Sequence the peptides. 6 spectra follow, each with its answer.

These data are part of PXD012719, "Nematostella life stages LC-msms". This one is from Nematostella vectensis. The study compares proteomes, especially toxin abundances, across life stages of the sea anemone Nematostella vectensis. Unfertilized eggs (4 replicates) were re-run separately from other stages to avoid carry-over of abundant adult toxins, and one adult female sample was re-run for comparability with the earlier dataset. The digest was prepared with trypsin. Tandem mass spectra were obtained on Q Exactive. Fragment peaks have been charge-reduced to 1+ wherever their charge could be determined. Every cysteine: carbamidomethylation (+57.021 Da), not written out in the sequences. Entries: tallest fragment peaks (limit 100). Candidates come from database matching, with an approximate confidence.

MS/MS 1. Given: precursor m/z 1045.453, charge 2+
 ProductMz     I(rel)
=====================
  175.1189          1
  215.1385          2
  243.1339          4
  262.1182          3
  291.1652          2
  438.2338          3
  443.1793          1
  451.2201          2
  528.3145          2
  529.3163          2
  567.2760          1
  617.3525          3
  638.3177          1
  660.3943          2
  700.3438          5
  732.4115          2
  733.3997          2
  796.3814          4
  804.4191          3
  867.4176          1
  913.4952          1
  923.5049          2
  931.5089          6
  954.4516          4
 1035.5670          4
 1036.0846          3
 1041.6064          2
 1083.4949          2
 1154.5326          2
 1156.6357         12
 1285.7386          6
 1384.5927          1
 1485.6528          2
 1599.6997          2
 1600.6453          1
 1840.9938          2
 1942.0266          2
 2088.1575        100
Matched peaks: 954.45 is y10 | 796.38 is y8 | 438.23 is y4 | 1485.65 is y15 | 1083.49 is y11 | 291.17 is y3 | 1154.53 is y12 | 567.28 is y5 | 867.42 is y9 | 1384.59 is y14 | 638.32 is y6
Leading candidate: SAFNANTDDAESAGTAEFGSK
Confidence: 90%

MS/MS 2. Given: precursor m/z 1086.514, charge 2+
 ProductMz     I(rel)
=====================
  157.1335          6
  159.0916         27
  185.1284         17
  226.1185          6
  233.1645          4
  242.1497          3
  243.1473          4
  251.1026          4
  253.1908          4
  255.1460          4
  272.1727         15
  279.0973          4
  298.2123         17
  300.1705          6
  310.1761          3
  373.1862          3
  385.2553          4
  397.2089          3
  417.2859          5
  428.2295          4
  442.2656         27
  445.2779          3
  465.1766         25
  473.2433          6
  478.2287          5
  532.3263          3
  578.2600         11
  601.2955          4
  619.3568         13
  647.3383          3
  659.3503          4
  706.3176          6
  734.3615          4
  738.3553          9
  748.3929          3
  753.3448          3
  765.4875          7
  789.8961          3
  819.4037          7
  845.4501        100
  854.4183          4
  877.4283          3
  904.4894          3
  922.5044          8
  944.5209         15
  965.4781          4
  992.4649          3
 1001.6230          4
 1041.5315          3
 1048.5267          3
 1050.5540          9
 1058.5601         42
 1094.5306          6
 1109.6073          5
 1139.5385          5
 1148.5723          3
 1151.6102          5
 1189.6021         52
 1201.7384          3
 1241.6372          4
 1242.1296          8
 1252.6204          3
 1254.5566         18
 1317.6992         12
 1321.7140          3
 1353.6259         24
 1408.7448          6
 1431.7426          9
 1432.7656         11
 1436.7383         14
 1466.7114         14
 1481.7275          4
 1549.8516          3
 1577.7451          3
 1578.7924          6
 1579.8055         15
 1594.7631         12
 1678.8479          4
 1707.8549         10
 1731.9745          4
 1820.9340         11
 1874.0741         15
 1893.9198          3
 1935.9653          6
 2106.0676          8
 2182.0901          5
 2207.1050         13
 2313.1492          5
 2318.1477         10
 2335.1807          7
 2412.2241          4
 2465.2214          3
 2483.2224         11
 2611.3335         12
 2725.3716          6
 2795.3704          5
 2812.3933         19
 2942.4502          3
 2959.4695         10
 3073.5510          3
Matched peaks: 159.09 is immonium W | 465.18 is b3 | 1353.63 is y10 | 1254.56 is y9 | 1466.71 is y11 | 1594.76 is y12 | 578.26 is b4 | 1707.85 is y13 | 738.36 is y5 | 819.40 is b6 | 706.32 is b5 | 1094.53 is y8 | 473.24 is y3 | 965.48 is y7 | 428.23 is internal WLQ | 601.30 is y4 | 251.10 is a2 | 854.42 is y13 2+ | 279.10 is b2 | 310.18 is y2 | 1893.92 is y14 | 1577.75 is y12-NH3
Leading candidate: DYWLQIVCENLHQYYK
Confidence: 99%

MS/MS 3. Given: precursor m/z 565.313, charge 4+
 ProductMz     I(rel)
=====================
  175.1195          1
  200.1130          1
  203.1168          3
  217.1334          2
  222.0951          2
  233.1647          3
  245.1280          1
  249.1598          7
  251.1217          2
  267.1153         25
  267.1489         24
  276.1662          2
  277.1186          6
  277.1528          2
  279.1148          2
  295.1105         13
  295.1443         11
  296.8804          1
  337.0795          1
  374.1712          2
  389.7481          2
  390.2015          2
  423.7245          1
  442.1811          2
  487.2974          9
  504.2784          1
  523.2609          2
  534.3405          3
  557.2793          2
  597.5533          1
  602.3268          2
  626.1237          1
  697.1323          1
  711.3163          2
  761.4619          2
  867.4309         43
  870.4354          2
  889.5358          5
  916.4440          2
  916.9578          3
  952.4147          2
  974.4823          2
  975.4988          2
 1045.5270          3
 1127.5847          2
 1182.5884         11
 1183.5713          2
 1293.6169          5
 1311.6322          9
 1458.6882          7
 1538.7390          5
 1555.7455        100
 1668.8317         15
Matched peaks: 867.43 is y7 | 889.54 is b8 | 534.34 is b5 | 1127.58 is y9 | 276.17 is y2 | 761.46 is b7 | 175.12 is y1 | 504.28 is y4
Leading candidate: LALHVLNQLEFIPEHVETR
Confidence: 90%

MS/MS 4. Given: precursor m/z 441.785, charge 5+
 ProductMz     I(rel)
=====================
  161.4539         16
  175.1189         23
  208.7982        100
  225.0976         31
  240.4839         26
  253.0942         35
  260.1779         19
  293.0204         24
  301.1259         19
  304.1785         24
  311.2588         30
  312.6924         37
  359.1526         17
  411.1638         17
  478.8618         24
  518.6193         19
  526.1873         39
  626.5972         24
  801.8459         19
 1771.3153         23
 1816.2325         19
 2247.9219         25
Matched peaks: 208.80 is y4 3+ | 526.19 is b5 | 312.69 is y4 2+ | 253.09 is internal DH | 225.10 is b2 | 304.18 is y4-NH3 2+ | 175.12 is y1 | 411.16 is b4
Leading candidate: HSADDLDHDDDDDDHRRR
Confidence: 90%

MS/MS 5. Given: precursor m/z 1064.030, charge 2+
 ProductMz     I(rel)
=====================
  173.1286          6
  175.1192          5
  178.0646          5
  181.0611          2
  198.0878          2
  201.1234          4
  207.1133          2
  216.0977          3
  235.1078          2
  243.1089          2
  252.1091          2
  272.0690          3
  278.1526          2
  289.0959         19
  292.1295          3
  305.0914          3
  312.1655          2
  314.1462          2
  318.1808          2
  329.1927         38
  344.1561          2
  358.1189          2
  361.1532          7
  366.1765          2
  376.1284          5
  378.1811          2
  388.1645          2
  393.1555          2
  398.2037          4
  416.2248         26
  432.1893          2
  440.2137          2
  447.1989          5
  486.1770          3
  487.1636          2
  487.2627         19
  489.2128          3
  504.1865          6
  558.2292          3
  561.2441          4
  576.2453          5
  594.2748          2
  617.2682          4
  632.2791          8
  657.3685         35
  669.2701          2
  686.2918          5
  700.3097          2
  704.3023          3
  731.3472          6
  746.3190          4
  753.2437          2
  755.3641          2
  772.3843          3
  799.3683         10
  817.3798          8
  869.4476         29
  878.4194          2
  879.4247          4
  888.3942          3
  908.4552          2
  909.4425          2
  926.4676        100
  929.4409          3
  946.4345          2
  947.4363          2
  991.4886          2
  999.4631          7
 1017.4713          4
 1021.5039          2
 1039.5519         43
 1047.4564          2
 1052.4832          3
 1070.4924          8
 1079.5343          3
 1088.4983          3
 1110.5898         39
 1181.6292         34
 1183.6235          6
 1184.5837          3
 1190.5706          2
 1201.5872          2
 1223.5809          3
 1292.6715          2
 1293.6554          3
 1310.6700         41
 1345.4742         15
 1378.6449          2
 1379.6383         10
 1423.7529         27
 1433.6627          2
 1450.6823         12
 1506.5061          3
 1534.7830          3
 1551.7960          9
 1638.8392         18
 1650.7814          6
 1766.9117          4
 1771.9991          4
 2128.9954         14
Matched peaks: 926.47 is y10 | 1039.55 is y11 | 1310.67 is y14 | 1110.59 is y12 | 329.19 is y3 | 657.37 is y7 | 1181.63 is y13 | 869.45 is y9 | 1423.75 is y15 | 416.22 is y4 | 289.10 is internal CQ | 487.26 is y5 | 1638.84 is y17 | 799.37 is b7-H2O | 1070.49 is b10-H2O | 817.38 is b7 | 999.46 is b9-H2O | 361.15 is b3 | 504.19 is internal CQSQ | 173.13 is a2 | 376.13 is internal CQS | 686.29 is b6-H2O | 576.25 is b5 | 175.12 is y1 | 201.12 is b2 | 1766.91 is y18 | 1017.47 is b9 | 1534.78 is y16-NH3 | 489.21 is b4 | 1088.50 is b10 | 704.30 is b6 | 558.23 is b5-H2O | 216.10 is internal QS | 909.44 is y10-NH3 | 358.12 is internal CQS-H2O | 198.09 is internal QS-H2O | 1201.59 is b11 | 312.17 is y3-NH3 | 388.16 is internal VCQ | 947.44 is b8 isotope | 908.46 is y10-H2O | 344.16 is internal QSQ | 946.43 is b8 | 755.36 is y8-NH3
Leading candidate: TVCQSQLEAALGPDGIASPGR
Confidence: 99%

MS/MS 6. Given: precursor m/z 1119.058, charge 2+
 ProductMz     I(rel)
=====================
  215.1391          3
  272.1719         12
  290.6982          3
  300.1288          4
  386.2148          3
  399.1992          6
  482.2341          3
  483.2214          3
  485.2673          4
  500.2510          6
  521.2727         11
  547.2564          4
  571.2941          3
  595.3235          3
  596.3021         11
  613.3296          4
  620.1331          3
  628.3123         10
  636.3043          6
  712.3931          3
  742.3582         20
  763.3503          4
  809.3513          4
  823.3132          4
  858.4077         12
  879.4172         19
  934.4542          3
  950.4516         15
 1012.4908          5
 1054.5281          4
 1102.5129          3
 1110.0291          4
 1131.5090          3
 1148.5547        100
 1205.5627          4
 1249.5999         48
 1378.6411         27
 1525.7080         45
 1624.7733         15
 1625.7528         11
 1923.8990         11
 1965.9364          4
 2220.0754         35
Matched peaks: 1148.55 is y11 | 1249.60 is y12 | 1525.71 is y14 | 1378.64 is y13 | 742.36 is y7 | 879.42 is y8 | 950.45 is y9 | 1624.77 is y15 | 272.17 is y2 | 1923.90 is y18 | 596.30 is b6-NH3 | 628.31 is y6 | 500.25 is y4 | 399.20 is internal VGNQ | 300.13 is internal GNQ | 1965.94 is b19 | 613.33 is b6 | 485.27 is b5 | 763.35 is y14 2+ | 1131.51 is y11-NH3 | 215.14 is b2 | 595.32 is b6-H2O | 712.39 is b7 | 571.29 is y5 | 386.21 is y3
Leading candidate: ITVGNQVFETPTAHNGANNPR
Confidence: 99%